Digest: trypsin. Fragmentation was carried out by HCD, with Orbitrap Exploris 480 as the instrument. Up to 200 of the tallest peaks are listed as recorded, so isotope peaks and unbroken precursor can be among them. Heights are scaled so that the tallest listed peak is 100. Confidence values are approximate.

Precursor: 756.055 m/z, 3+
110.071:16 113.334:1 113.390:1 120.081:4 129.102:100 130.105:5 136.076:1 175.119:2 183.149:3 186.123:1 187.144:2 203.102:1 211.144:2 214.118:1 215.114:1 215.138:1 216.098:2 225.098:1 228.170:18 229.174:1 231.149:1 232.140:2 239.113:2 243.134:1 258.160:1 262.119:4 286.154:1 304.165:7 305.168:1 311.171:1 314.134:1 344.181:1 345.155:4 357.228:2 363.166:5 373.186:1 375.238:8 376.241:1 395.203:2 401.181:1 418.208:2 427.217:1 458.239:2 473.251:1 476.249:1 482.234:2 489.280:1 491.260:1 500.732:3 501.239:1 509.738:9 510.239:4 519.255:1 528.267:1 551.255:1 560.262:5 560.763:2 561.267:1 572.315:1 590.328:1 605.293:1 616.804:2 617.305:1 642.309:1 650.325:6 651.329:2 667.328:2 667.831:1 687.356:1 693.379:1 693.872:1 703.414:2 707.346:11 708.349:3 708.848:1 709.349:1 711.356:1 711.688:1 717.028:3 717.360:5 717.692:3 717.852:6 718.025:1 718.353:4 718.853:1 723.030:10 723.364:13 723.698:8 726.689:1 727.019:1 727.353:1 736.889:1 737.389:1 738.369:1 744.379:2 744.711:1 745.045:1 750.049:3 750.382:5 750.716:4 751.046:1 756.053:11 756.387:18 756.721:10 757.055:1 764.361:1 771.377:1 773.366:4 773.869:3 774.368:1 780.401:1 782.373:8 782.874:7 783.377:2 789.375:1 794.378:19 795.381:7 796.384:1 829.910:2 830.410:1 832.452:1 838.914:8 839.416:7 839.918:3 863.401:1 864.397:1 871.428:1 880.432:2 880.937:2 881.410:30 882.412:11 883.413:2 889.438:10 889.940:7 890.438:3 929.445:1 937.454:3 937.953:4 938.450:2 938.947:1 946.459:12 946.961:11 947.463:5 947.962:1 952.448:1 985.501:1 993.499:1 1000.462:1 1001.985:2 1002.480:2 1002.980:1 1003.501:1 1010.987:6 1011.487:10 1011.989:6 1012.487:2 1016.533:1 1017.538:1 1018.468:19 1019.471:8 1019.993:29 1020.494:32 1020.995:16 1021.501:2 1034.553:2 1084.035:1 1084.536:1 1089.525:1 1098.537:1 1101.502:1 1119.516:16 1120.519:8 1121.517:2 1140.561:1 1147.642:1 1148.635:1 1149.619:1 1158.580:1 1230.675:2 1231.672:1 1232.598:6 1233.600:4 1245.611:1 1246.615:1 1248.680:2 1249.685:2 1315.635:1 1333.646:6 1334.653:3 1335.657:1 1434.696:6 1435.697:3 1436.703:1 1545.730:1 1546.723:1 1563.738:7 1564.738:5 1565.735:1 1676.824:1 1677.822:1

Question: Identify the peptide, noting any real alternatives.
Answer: VKFNTIETTLTHSSGPASYGR
Certainty: confident

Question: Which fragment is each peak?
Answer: imm H at 110.071, imm F at 120.081, imm Y at 136.076, y1+ at 175.119, internal-TI-CO at 187.144, internal-TT at 203.102, b2-NH3+ at 211.144, y2-NH3+ at 215.114, internal-TI at 215.138, internal-NT at 216.098, internal-HS at 225.098, b2+ at 228.170, b2+ iso1 at 229.174, y2+ at 232.140, internal-TH at 239.113, internal-IE at 243.134, internal-FN at 262.119, internal-TIE at 344.181, internal-FNT-H2O at 345.155, b3-H2O+ at 357.228, internal-FNT at 363.166, b3+ at 375.238, b3+ iso1 at 376.241, y3+ at 395.203, internal-FNTI at 476.249, y4+ at 482.234, b4+ at 489.280, internal-KFNT at 491.260, y10-H2O++ at 500.732, y10-H2O++ iso1 at 501.239, y10++ at 509.738, y10++ iso1 at 510.239, y11-H2O++ at 551.255, y11++ at 560.262, y11++ iso1 at 560.763, y11++ iso2 at 561.267, b5-H2O+ at 572.315, b5+ at 590.328, y12++ at 616.804, y12++ iso1 at 617.305, y6+ at 650.325, y6+ iso1 at 651.329, y13++ at 667.328, y13++ iso1 at 667.831, b12++ at 693.379, b6+ at 703.414, y7+ at 707.346, y7+ iso1 at 708.349, y7+ iso2 at 709.349, y14++ at 717.852, y14++ iso1 at 718.353, y14++ iso2 at 718.853, y20+++ at 723.030, y20+++ iso1 at 723.364, y20+++ iso2 at 723.698, b13++ at 736.889, b13++ iso1 at 737.389, precursor-H2O+++ at 750.049, precursor-H2O+++ iso1 at 750.382, precursor-H2O+++ iso2 at 750.716, precursor-H2O+++ iso3 at 751.046, precursor+++ at 756.053, precursor+++ iso1 at 756.387, precursor+++ iso2 at 756.721, precursor+++ iso3 at 757.055, y15-H2O++ at 773.366, y15-H2O++ iso1 at 773.869, y15-H2O++ iso2 at 774.368, b14++ at 780.401, y15++ at 782.373, y15++ iso1 at 782.874, y15++ iso2 at 783.377, y8+ at 794.378, y8+ iso1 at 795.381, y8+ iso2 at 796.384, y16-H2O++ at 829.910, y16-H2O++ iso1 at 830.410, b7+ at 832.452, y16++ at 838.914, y16++ iso1 at 839.416, y16++ iso2 at 839.918, y9-H2O+ at 863.401, y9-H2O+ iso1 at 864.397, y17-H2O++ at 880.432, y17-H2O++ iso1 at 880.937, y9+ at 881.410, y9+ iso1 at 882.412, y9+ iso2 at 883.413, y17++ at 889.438, y17++ iso1 at 889.940, y17++ iso2 at 890.438, y18-H2O++ at 937.454, y18-NH3++ at 937.953, y18-NH3++ iso1 at 938.450, y18-NH3++ iso2 at 938.947, y18++ at 946.459, y18++ iso1 at 946.961, y18++ iso2 at 947.463, y18++ iso3 at 947.962, y10-H2O+ at 1000.462, y19-H2O++ at 1010.987, y19-NH3++ at 1011.487, y19-NH3++ iso1 at 1011.989, y19-NH3++ iso2 at 1012.487, b9-H2O+ at 1016.533, b9-H2O+ iso1 at 1017.538, y10+ at 1018.468, y10+ iso1 at 1019.471, y19++ at 1019.993, y19++ iso1 at 1020.494, y19++ iso2 at 1020.995, y19++ iso3 at 1021.501, b9+ at 1034.553, y20++ at 1084.035, y20++ iso1 at 1084.536, y11-H2O+ at 1101.502, y11+ at 1119.516, y11+ iso1 at 1120.519, y11+ iso2 at 1121.517, b10+ at 1147.642, b11-H2O+ at 1230.675, b11-H2O+ iso1 at 1231.672, y12+ at 1232.598, y12+ iso1 at 1233.600, b11+ at 1248.680, b11+ iso1 at 1249.685, y13-H2O+ at 1315.635, y13+ at 1333.646, y13+ iso1 at 1334.653, y13+ iso2 at 1335.657, y14+ at 1434.696, y14+ iso1 at 1435.697, y14+ iso2 at 1436.703, y15-H2O+ at 1545.730, y15-H2O+ iso1 at 1546.723, y15+ at 1563.738, y15+ iso1 at 1564.738, y15+ iso2 at 1565.735, y16+ at 1676.824, y16+ iso1 at 1677.822